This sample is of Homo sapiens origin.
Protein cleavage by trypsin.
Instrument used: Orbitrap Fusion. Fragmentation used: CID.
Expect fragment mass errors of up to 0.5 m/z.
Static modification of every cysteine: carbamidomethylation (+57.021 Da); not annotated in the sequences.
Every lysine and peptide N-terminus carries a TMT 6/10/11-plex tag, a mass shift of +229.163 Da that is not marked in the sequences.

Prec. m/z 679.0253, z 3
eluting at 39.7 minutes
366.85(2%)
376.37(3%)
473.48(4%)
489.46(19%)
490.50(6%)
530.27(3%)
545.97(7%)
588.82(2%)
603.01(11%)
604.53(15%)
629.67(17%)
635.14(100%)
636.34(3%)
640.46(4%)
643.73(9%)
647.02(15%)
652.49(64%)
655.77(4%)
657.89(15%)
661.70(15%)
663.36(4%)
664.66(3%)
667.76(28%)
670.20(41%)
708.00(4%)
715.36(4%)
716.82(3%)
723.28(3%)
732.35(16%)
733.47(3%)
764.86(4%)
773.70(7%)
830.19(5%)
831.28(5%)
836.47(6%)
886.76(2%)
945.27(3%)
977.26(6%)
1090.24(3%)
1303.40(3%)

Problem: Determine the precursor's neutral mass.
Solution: The calculation (m/z − 1.00728) × 3 returns 2034.054 Da.

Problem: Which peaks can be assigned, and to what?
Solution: y3 = 604.53, y4 = 732.35, y4²⁺ = 366.85, y6 = 945.27, y6²⁺ = 473.48, y9²⁺ = 667.76, b6 = 977.26, b6²⁺ = 489.46, b7 = 1090.24, b9 = 1303.40, b9²⁺ = 652.49, y4-NH3 = 715.36, b8²⁺ or y8²⁺ = 603.01, b9-H2O²⁺ or b9-NH3²⁺ = 643.73, y4 13C = 733.47

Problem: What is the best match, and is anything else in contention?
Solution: EVDEQM[+15.9949]LNVQNKN, probability 99%

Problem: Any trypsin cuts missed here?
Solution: n = 1; after K12.

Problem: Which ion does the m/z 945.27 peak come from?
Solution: mz=945.27; ion=y6; description=the last 6 residues (NVQNKN), charge 1+